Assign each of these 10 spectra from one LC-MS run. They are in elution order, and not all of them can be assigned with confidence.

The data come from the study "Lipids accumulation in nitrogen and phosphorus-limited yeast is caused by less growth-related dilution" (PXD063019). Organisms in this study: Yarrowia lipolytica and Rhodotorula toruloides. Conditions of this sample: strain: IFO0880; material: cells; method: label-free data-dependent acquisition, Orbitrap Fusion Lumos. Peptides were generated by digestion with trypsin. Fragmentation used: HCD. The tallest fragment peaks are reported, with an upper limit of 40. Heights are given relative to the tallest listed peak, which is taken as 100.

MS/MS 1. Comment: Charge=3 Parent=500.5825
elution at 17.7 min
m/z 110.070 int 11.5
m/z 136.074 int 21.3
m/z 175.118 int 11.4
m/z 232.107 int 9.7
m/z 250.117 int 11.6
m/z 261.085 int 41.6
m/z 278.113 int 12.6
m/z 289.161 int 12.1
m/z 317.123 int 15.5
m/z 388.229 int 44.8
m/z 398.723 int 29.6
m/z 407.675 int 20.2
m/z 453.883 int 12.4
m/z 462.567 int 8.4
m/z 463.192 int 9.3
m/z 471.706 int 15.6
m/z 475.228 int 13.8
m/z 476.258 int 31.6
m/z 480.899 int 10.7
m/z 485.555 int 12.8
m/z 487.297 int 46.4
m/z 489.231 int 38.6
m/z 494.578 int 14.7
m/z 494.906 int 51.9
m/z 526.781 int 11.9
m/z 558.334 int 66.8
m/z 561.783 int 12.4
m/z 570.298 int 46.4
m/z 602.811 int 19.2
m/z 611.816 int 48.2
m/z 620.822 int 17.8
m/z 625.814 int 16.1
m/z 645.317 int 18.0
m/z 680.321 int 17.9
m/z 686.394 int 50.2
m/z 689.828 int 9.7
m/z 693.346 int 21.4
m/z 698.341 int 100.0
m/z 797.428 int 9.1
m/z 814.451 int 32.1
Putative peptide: NYT(-18.01)STHQQAVVNR (prob. 0.90)
Modified residues: dehydration on T3
Formula: C63H98N22O21
Fragment assignments:
m/z 110.070 int 11.5 label immonium H
m/z 136.074 int 21.3 label immonium Y
m/z 175.118 int 11.4 label y1
m/z 232.107 int 9.7 label ?
m/z 250.117 int 11.6 label a2
m/z 261.085 int 41.6 label b2-NH3
m/z 278.113 int 12.6 label b2
m/z 289.161 int 12.1 label y2
m/z 317.123 int 15.5 label ?
m/z 388.229 int 44.8 label y3
m/z 398.723 int 29.6 label ?
m/z 407.675 int 20.2 label b7(2+)
m/z 453.883 int 12.4 label ?
m/z 462.567 int 8.4 label y12(3+)
m/z 463.192 int 9.3 label b8-NH3(2+)
m/z 471.706 int 15.6 label b8(2+)
m/z 475.228 int 13.8 label ?
m/z 476.258 int 31.6 label y8(2+)
m/z 480.899 int 10.7 label ?
m/z 485.555 int 12.8 label ?
m/z 487.297 int 46.4 label y4
m/z 489.231 int 38.6 label ?
m/z 494.578 int 14.7 label parent-H2O(3+)
m/z 494.906 int 51.9 label parent-NH3(3+)
m/z 526.781 int 11.9 label y9(2+)
m/z 558.334 int 66.8 label y5
m/z 561.783 int 12.4 label y10-NH3(2+)
m/z 570.298 int 46.4 label y10(2+)
m/z 602.811 int 19.2 label y11-H2O(2+)
m/z 611.816 int 48.2 label y11(2+)
m/z 620.822 int 17.8 label ?
m/z 625.814 int 16.1 label ?
m/z 645.317 int 18.0 label ?
m/z 680.321 int 17.9 label ?
m/z 686.394 int 50.2 label y6
m/z 689.828 int 9.7 label ?
m/z 693.346 int 21.4 label y12(2+)
m/z 698.341 int 100.0 label ?
m/z 797.428 int 9.1 label y7-NH3
m/z 814.451 int 32.1 label y7

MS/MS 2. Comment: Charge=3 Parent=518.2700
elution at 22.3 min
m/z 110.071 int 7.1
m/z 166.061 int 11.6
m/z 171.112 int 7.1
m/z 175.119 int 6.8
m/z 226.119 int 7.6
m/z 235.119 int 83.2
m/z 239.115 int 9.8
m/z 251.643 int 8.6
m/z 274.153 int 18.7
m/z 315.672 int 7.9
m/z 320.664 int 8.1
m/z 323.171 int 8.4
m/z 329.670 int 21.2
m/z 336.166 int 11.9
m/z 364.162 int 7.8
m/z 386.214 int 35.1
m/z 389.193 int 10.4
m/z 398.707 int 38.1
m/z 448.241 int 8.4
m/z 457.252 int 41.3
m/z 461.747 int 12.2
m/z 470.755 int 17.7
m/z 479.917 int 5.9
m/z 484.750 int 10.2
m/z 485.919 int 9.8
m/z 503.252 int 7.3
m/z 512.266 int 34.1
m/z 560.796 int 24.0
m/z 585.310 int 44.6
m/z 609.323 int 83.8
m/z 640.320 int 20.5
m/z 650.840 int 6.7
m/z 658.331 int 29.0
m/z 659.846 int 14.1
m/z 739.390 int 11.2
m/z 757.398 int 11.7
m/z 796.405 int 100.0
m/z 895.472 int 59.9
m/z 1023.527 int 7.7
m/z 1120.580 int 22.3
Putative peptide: ERMLQVYTLPM(+15.99)R (prob. 0.55); else other (prob. 0.45)
Fragment assignments:
m/z 110.071 int 7.1 label ?
m/z 166.061 int 11.6 label ?
m/z 171.112 int 7.1 label ?
m/z 175.119 int 6.8 label y1
m/z 226.119 int 7.6 label ?
m/z 235.119 int 83.2 label ?
m/z 239.115 int 9.8 label ?
m/z 251.643 int 8.6 label ?
m/z 274.153 int 18.7 label ?
m/z 315.672 int 7.9 label ?
m/z 320.664 int 8.1 label b5-H2O(2+)
m/z 323.171 int 8.4 label ?
m/z 329.670 int 21.2 label b5(2+)
m/z 336.166 int 11.9 label ?
m/z 364.162 int 7.8 label ?
m/z 386.214 int 35.1 label ?
m/z 389.193 int 10.4 label a3
m/z 398.707 int 38.1 label y6(2+)
m/z 448.241 int 8.4 label y7(2+)
m/z 457.252 int 41.3 label ?
m/z 461.747 int 12.2 label ?
m/z 470.755 int 17.7 label ?
m/z 479.917 int 5.9 label ?
m/z 484.750 int 10.2 label ?
m/z 485.919 int 9.8 label ?
m/z 503.252 int 7.3 label ?
m/z 512.266 int 34.1 label y8(2+)
m/z 560.796 int 24.0 label ?
m/z 585.310 int 44.6 label ?
m/z 609.323 int 83.8 label ?
m/z 640.320 int 20.5 label b5-H2O
m/z 650.840 int 6.7 label ?
m/z 658.331 int 29.0 label b5
m/z 659.846 int 14.1 label ?
m/z 739.390 int 11.2 label b6-H2O
m/z 757.398 int 11.7 label b6
m/z 796.405 int 100.0 label y6
m/z 895.472 int 59.9 label y7
m/z 1023.527 int 7.7 label y8
m/z 1120.580 int 22.3 label ?

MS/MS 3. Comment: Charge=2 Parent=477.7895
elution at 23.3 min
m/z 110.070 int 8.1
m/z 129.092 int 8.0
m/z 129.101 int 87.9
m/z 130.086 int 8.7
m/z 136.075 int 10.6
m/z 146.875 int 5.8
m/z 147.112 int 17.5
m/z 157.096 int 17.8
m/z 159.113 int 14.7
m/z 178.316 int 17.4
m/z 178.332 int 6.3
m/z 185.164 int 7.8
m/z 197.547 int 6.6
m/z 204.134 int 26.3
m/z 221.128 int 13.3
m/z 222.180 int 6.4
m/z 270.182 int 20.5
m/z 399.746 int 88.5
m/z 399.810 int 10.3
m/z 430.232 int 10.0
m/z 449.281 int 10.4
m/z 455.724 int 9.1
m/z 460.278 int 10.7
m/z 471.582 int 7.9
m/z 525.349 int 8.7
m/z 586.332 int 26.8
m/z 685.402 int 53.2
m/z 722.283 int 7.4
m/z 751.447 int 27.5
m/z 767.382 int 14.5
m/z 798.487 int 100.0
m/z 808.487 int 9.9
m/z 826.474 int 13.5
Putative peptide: GVLVRPEGK (prob. 0.99)
Modified residues: none
Formula: C42H75N13O12
Fragment assignments:
m/z 110.070 int 8.1 label ?
m/z 129.092 int 8.0 label ?
m/z 129.101 int 87.9 label a2
m/z 130.086 int 8.7 label y1-NH3
m/z 136.075 int 10.6 label ?
m/z 146.875 int 5.8 label ?
m/z 147.112 int 17.5 label y1
m/z 157.096 int 17.8 label b2
m/z 159.113 int 14.7 label ?
m/z 178.316 int 17.4 label ?
m/z 178.332 int 6.3 label ?
m/z 185.164 int 7.8 label ?
m/z 197.547 int 6.6 label ?
m/z 204.134 int 26.3 label y2
m/z 221.128 int 13.3 label ?
m/z 222.180 int 6.4 label ?
m/z 270.182 int 20.5 label b3
m/z 399.746 int 88.5 label y7(2+)
m/z 399.810 int 10.3 label ?
m/z 430.232 int 10.0 label y4
m/z 449.281 int 10.4 label y8(2+)
m/z 455.724 int 9.1 label ?
m/z 460.278 int 10.7 label ?
m/z 471.582 int 7.9 label ?
m/z 525.349 int 8.7 label b5
m/z 586.332 int 26.8 label y5
m/z 685.402 int 53.2 label y6
m/z 722.283 int 7.4 label ?
m/z 751.447 int 27.5 label b7
m/z 767.382 int 14.5 label ?
m/z 798.487 int 100.0 label y7
m/z 808.487 int 9.9 label ?
m/z 826.474 int 13.5 label ?

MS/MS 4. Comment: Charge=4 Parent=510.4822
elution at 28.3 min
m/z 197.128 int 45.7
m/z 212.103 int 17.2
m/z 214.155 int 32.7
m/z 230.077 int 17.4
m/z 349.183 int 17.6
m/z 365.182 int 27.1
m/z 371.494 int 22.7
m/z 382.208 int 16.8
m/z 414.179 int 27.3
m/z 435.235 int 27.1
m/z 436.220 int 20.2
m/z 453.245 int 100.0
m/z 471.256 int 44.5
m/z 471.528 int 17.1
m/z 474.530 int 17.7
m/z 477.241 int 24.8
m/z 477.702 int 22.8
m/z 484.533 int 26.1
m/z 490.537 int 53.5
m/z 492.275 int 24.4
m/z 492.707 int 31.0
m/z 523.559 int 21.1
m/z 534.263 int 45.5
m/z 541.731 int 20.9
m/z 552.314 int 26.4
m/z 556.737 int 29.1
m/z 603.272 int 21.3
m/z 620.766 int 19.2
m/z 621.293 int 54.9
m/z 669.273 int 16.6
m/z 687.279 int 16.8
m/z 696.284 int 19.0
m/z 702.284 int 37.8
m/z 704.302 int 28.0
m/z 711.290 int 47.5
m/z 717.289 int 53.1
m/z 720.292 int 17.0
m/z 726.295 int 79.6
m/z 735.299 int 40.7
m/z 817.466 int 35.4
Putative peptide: unknown

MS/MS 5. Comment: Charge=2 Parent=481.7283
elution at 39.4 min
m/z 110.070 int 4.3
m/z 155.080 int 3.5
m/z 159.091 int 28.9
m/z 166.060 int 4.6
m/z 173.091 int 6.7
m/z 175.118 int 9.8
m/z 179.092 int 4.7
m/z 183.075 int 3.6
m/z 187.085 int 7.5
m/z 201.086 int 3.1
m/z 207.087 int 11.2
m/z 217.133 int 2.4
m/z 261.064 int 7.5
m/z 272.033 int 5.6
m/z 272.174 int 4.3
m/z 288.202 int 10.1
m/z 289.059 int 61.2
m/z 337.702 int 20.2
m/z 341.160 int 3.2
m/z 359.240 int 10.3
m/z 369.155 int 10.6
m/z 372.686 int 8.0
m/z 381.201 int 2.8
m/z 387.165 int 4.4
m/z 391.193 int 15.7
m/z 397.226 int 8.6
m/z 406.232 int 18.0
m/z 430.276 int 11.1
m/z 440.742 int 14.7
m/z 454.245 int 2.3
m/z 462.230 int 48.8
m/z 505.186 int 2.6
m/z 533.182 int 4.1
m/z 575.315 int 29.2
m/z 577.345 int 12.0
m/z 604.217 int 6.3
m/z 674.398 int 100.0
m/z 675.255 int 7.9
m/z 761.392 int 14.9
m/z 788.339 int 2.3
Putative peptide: C(+47.98)HPFAALR (prob. 0.90)
Modified residues: trioxidation on C1
Formula: C41H63N13O12S
Fragment assignments:
m/z 110.070 int 4.3 label immonium H
m/z 155.080 int 3.5 label ?
m/z 159.091 int 28.9 label ?
m/z 166.060 int 4.6 label ?
m/z 173.091 int 6.7 label ?
m/z 175.118 int 9.8 label y1
m/z 179.092 int 4.7 label ?
m/z 183.075 int 3.6 label ?
m/z 187.085 int 7.5 label ?
m/z 201.086 int 3.1 label ?
m/z 207.087 int 11.2 label ?
m/z 217.133 int 2.4 label ?
m/z 261.064 int 7.5 label a2
m/z 272.033 int 5.6 label ?
m/z 272.174 int 4.3 label ?
m/z 288.202 int 10.1 label y2
m/z 289.059 int 61.2 label b2
m/z 337.702 int 20.2 label y6(2+)
m/z 341.160 int 3.2 label ?
m/z 359.240 int 10.3 label y3
m/z 369.155 int 10.6 label ?
m/z 372.686 int 8.0 label ?
m/z 381.201 int 2.8 label ?
m/z 387.165 int 4.4 label ?
m/z 391.193 int 15.7 label ?
m/z 397.226 int 8.6 label ?
m/z 406.232 int 18.0 label y7(2+)
m/z 430.276 int 11.1 label y4
m/z 440.742 int 14.7 label ?
m/z 454.245 int 2.3 label ?
m/z 462.230 int 48.8 label ?
m/z 505.186 int 2.6 label a4
m/z 533.182 int 4.1 label b4
m/z 575.315 int 29.2 label ?
m/z 577.345 int 12.0 label y5
m/z 604.217 int 6.3 label b5
m/z 674.398 int 100.0 label y6
m/z 675.255 int 7.9 label b6
m/z 761.392 int 14.9 label ?
m/z 788.339 int 2.3 label b7

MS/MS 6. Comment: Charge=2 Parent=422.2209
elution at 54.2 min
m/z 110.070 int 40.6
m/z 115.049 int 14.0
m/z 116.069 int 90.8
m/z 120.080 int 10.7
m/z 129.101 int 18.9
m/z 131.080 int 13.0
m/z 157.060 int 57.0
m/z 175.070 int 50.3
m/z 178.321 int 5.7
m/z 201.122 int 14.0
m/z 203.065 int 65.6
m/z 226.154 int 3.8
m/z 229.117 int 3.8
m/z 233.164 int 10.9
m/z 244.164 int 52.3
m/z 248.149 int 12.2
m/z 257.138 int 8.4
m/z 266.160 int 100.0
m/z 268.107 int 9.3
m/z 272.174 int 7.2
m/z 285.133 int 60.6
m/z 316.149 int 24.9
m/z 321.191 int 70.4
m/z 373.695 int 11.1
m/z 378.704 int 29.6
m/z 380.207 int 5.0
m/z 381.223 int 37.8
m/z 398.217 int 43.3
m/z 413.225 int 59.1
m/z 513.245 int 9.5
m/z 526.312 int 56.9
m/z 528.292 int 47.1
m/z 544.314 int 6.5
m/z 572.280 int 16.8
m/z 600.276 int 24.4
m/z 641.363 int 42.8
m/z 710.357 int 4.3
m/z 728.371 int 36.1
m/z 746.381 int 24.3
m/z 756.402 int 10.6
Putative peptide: SDLFHKP (prob. 0.99)
Modified residues: none
Formula: C39H58N10O11
Fragment assignments:
m/z 110.070 int 40.6 label immonium H
m/z 115.049 int 14.0 label ?
m/z 116.069 int 90.8 label y1
m/z 120.080 int 10.7 label immonium F
m/z 129.101 int 18.9 label ?
m/z 131.080 int 13.0 label ?
m/z 157.060 int 57.0 label ?
m/z 175.070 int 50.3 label a2
m/z 178.321 int 5.7 label ?
m/z 201.122 int 14.0 label internal-DL-CO
m/z 203.065 int 65.6 label b2
m/z 226.154 int 3.8 label y2-H2O
m/z 229.117 int 3.8 label internal-DL
m/z 233.164 int 10.9 label ?
m/z 244.164 int 52.3 label y2
m/z 248.149 int 12.2 label ?
m/z 257.138 int 8.4 label internal-FH-CO
m/z 266.160 int 100.0 label internal-HK
m/z 268.107 int 9.3 label ?
m/z 272.174 int 7.2 label ?
m/z 285.133 int 60.6 label internal-FH
m/z 316.149 int 24.9 label b3
m/z 321.191 int 70.4 label y5(2+)
m/z 373.695 int 11.1 label ?
m/z 378.704 int 29.6 label y6(2+)
m/z 380.207 int 5.0 label ?
m/z 381.223 int 37.8 label y3
m/z 398.217 int 43.3 label internal-LFH
m/z 413.225 int 59.1 label internal-FHK
m/z 513.245 int 9.5 label internal-DLFH
m/z 526.312 int 56.9 label internal-LFHK
m/z 528.292 int 47.1 label y4
m/z 544.314 int 6.5 label ?
m/z 572.280 int 16.8 label a5
m/z 600.276 int 24.4 label b5
m/z 641.363 int 42.8 label ?
m/z 710.357 int 4.3 label b6-H2O
m/z 728.371 int 36.1 label b6
m/z 746.381 int 24.3 label ?
m/z 756.402 int 10.6 label y6

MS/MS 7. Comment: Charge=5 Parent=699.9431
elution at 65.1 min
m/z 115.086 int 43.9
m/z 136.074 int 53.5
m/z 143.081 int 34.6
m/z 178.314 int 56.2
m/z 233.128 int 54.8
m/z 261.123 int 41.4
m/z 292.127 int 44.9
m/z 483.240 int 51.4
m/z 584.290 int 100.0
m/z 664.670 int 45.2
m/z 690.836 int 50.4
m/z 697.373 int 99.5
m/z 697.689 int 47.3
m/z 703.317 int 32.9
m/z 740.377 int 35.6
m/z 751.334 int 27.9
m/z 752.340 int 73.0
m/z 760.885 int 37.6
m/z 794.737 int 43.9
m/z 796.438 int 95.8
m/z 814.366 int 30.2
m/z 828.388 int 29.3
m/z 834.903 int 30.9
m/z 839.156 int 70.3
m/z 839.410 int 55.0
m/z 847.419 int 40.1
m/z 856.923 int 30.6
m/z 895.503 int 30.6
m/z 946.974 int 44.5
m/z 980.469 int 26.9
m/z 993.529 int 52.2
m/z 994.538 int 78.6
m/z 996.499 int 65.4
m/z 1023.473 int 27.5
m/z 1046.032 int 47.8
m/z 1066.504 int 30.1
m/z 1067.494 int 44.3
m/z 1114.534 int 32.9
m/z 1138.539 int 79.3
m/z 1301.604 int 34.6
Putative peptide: AAN(+0.98)DREGLQSAYQVVEDKPTGAC(+125.05)AVVITGHNR (prob. 0.70); else AANDR(+0.98)EGLQSAYQVVEDKPTGAC(+125.05)AVVITGHNR (prob. 0.15); else other (prob. 0.15)
The fragments leave the site open.
Fragment assignments (top candidate):
m/z 115.086 int 43.9 label a2
m/z 136.074 int 53.5 label immonium Y
m/z 143.081 int 34.6 label b2
m/z 178.314 int 56.2 label ?
m/z 233.128 int 54.8 label y6(3+)
m/z 261.123 int 41.4 label ?
m/z 292.127 int 44.9 label internal-YQ
m/z 483.240 int 51.4 label y4
m/z 584.290 int 100.0 label y5
m/z 664.670 int 45.2 label y18(3+)
m/z 690.836 int 50.4 label ?
m/z 697.373 int 99.5 label y6
m/z 697.689 int 47.3 label y19(3+)
m/z 703.317 int 32.9 label b13(2+)
m/z 740.377 int 35.6 label y20(3+)
m/z 751.334 int 27.9 label ?
m/z 752.340 int 73.0 label ?
m/z 760.885 int 37.6 label y14(2+)
m/z 794.737 int 43.9 label y21(3+)
m/z 796.438 int 95.8 label y7
m/z 814.366 int 30.2 label ?
m/z 828.388 int 29.3 label b8
m/z 834.903 int 30.9 label ?
m/z 839.156 int 70.3 label ?
m/z 839.410 int 55.0 label ?
m/z 847.419 int 40.1 label y23(3+)
m/z 856.923 int 30.6 label ?
m/z 895.503 int 30.6 label y8
m/z 946.974 int 44.5 label y17(2+)
m/z 980.469 int 26.9 label ?
m/z 993.529 int 52.2 label ?
m/z 994.538 int 78.6 label ?
m/z 996.499 int 65.4 label y18(2+)
m/z 1023.473 int 27.5 label ?
m/z 1046.032 int 47.8 label y19(2+)
m/z 1066.504 int 30.1 label ?
m/z 1067.494 int 44.3 label ?
m/z 1114.534 int 32.9 label ?
m/z 1138.539 int 79.3 label ?
m/z 1301.604 int 34.6 label ?

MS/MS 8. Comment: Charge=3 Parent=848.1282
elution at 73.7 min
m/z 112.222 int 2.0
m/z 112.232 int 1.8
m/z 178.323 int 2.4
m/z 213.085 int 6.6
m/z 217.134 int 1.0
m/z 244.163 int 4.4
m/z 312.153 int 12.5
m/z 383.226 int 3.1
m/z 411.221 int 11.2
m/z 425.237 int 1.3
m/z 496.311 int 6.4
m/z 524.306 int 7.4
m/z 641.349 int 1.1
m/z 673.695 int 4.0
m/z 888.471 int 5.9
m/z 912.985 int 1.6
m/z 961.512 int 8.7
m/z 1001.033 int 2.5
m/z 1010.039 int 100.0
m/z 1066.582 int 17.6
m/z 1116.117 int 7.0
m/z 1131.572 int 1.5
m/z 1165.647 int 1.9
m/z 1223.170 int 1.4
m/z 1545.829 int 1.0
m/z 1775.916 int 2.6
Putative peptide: PDVVLPPPAERPSAIDTSLLTEPK (prob. 0.90)
Modified residues: none
Formula: C114H188N28O37
Fragment assignments:
m/z 112.222 int 2.0 label ?
m/z 112.232 int 1.8 label ?
m/z 178.323 int 2.4 label ?
m/z 213.085 int 6.6 label b2
m/z 217.134 int 1.0 label ?
m/z 244.163 int 4.4 label y2
m/z 312.153 int 12.5 label b3
m/z 383.226 int 3.1 label a4
m/z 411.221 int 11.2 label b4
m/z 425.237 int 1.3 label ?
m/z 496.311 int 6.4 label a5
m/z 524.306 int 7.4 label b5
m/z 641.349 int 1.1 label ?
m/z 673.695 int 4.0 label ?
m/z 888.471 int 5.9 label ?
m/z 912.985 int 1.6 label y17(2+)
m/z 961.512 int 8.7 label y18(2+)
m/z 1001.033 int 2.5 label y19-H2O(2+)
m/z 1010.039 int 100.0 label y19(2+)
m/z 1066.582 int 17.6 label y20(2+)
m/z 1116.117 int 7.0 label y21(2+)
m/z 1131.572 int 1.5 label ?
m/z 1165.647 int 1.9 label y22(2+)
m/z 1223.170 int 1.4 label y23(2+)
m/z 1545.829 int 1.0 label ?
m/z 1775.916 int 2.6 label ?

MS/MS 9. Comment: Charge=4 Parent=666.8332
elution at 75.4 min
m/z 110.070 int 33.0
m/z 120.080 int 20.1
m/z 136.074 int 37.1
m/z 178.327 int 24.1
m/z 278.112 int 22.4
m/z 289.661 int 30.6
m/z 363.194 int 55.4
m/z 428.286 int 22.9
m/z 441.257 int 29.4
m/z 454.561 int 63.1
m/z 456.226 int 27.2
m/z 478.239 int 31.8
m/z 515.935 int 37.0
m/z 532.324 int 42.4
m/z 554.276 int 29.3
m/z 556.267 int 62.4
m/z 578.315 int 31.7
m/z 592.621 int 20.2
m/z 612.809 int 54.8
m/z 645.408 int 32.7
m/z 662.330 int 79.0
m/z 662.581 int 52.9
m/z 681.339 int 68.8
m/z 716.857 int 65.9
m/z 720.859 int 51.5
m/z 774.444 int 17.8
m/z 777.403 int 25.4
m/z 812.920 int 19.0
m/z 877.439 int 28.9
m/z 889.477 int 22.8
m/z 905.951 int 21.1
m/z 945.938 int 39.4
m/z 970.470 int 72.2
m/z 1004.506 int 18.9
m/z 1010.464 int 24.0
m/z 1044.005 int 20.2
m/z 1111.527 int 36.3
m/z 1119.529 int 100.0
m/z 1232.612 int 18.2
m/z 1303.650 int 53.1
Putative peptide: RVLYLEDDDIAHIAEGEFHIH(+15.99)R (prob. 0.65); else RVLYLEDDDIAHIAEGEFH(+15.99)IHR (prob. 0.05); else other (prob. 0.30)
The fragments leave the site open.
Fragment assignments (top candidate):
m/z 110.070 int 33.0 label immonium H
m/z 120.080 int 20.1 label b2-NH3(2+)
m/z 136.074 int 37.1 label immonium Y
m/z 178.327 int 24.1 label ?
m/z 278.112 int 22.4 label ?
m/z 289.661 int 30.6 label y4(2+)
m/z 363.194 int 55.4 label y5(2+)
m/z 428.286 int 22.9 label ?
m/z 441.257 int 29.4 label y3
m/z 454.561 int 63.1 label y11(3+)
m/z 456.226 int 27.2 label y7(2+)
m/z 478.239 int 31.8 label y12(3+)
m/z 515.935 int 37.0 label y13(3+)
m/z 532.324 int 42.4 label b4
m/z 554.276 int 29.3 label y14(3+)
m/z 556.267 int 62.4 label y9(2+)
m/z 578.315 int 31.7 label y4
m/z 592.621 int 20.2 label y15(3+)
m/z 612.809 int 54.8 label y10(2+)
m/z 645.408 int 32.7 label b5
m/z 662.330 int 79.0 label parent-H2O(4+)
m/z 662.581 int 52.9 label parent-NH3(4+)
m/z 681.339 int 68.8 label y11(2+)
m/z 716.857 int 65.9 label y12(2+)
m/z 720.859 int 51.5 label b12(2+)
m/z 774.444 int 17.8 label b6
m/z 777.403 int 25.4 label b13(2+)
m/z 812.920 int 19.0 label b14(2+)
m/z 877.439 int 28.9 label b15(2+)
m/z 889.477 int 22.8 label b7
m/z 905.951 int 21.1 label b16(2+)
m/z 945.938 int 39.4 label y16(2+)
m/z 970.470 int 72.2 label b17(2+)
m/z 1004.506 int 18.9 label b8
m/z 1010.464 int 24.0 label y17(2+)
m/z 1044.005 int 20.2 label b18(2+)
m/z 1111.527 int 36.3 label y9
m/z 1119.529 int 100.0 label b9
m/z 1232.612 int 18.2 label b10
m/z 1303.650 int 53.1 label b11

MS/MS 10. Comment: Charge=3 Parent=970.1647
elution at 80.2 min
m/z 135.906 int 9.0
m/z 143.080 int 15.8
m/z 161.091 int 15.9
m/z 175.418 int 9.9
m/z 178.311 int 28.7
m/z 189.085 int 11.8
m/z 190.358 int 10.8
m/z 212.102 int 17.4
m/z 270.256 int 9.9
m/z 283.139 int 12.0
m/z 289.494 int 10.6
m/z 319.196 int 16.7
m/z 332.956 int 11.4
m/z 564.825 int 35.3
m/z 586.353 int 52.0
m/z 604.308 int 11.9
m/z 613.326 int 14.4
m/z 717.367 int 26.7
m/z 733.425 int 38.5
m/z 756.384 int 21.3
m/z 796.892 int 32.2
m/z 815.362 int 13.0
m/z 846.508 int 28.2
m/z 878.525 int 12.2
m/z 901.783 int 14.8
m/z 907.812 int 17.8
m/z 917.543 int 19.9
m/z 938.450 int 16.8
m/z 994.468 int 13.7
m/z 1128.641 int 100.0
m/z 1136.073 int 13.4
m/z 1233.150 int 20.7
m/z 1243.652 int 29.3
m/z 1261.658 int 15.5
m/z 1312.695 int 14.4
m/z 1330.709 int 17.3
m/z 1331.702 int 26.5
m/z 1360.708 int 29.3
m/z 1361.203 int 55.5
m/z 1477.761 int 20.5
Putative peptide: STPTGPNIHPVQTTFSDPNALFGPLTAK (prob. 0.90)
Modified residues: none
Formula: C131H202N34O41
Fragment assignments:
m/z 135.906 int 9.0 label ?
m/z 143.080 int 15.8 label ?
m/z 161.091 int 15.9 label a2
m/z 175.418 int 9.9 label ?
m/z 178.311 int 28.7 label ?
m/z 189.085 int 11.8 label b2
m/z 190.358 int 10.8 label ?
m/z 212.102 int 17.4 label internal-PN
m/z 270.256 int 9.9 label ?
m/z 283.139 int 12.0 label internal-PNA
m/z 289.494 int 10.6 label ?
m/z 319.196 int 16.7 label y3
m/z 332.956 int 11.4 label ?
m/z 564.825 int 35.3 label y11(2+)
m/z 586.353 int 52.0 label y6
m/z 604.308 int 11.9 label ?
m/z 613.326 int 14.4 label y12-H2O(2+)
m/z 717.367 int 26.7 label ?
m/z 733.425 int 38.5 label y7
m/z 756.384 int 21.3 label ?
m/z 796.892 int 32.2 label ?
m/z 815.362 int 13.0 label ?
m/z 846.508 int 28.2 label y8
m/z 878.525 int 12.2 label ?
m/z 901.783 int 14.8 label ?
m/z 907.812 int 17.8 label ?
m/z 917.543 int 19.9 label y9
m/z 938.450 int 16.8 label ?
m/z 994.468 int 13.7 label ?
m/z 1128.641 int 100.0 label y11
m/z 1136.073 int 13.4 label ?
m/z 1233.150 int 20.7 label y23(2+)
m/z 1243.652 int 29.3 label y12
m/z 1261.658 int 15.5 label y24(2+)
m/z 1312.695 int 14.4 label y13-H2O
m/z 1330.709 int 17.3 label y13
m/z 1331.702 int 26.5 label y13 iso1
m/z 1360.708 int 29.3 label y26(2+)
m/z 1361.203 int 55.5 label y26(2+) iso1
m/z 1477.761 int 20.5 label y14